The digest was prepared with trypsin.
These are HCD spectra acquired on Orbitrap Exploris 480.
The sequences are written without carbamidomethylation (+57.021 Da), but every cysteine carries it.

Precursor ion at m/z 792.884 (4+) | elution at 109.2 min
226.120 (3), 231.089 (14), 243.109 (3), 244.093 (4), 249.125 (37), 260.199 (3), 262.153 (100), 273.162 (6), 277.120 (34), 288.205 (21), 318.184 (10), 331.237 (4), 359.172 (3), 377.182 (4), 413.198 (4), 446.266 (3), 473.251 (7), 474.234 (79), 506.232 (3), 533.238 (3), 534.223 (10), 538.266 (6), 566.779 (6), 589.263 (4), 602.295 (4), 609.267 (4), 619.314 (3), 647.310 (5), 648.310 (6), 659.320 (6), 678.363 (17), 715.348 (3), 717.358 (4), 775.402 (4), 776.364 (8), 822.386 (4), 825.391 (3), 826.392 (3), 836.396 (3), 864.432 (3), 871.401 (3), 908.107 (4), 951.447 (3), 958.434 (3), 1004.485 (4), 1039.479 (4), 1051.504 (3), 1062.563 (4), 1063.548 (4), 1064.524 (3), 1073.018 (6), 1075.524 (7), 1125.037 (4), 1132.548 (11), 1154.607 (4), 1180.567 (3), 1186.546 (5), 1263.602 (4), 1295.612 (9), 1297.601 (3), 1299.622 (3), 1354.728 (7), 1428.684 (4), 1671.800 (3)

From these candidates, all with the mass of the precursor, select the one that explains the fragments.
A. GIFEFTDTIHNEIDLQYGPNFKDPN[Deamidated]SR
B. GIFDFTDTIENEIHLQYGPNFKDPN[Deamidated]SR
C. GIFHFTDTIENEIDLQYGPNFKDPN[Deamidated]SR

A (GIFEFTDTIHNEIDLQYGPNFKDPN[Deamidated]SR). Matches among the b and y ions: 18 for A, 14 for B and 16 for C.

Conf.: 99%
Fragment matches:
y2+ +SR 262.153
y3+ +N[Deamidated] 377.182
y4+ +P 474.234
y5+ +D 589.263
y6+ +K 717.358
y7+ +F 864.432
y9+ +PN 1075.524
y9++ 538.266
y10+ +G 1132.548
y10++ 566.779
y11+ +Y 1295.612
y11++ 648.310
y14++ +DLQ 826.392
y17++ +NEI 1004.485
y18++ +H 1073.018
y21+++ +DTI 825.391
y23+++ +FT 908.107
b3+ +GIF 318.184
y3-H2O+ 359.172
int NE 244.093
int FT 249.125
int FE 277.120
int PNFKD 602.295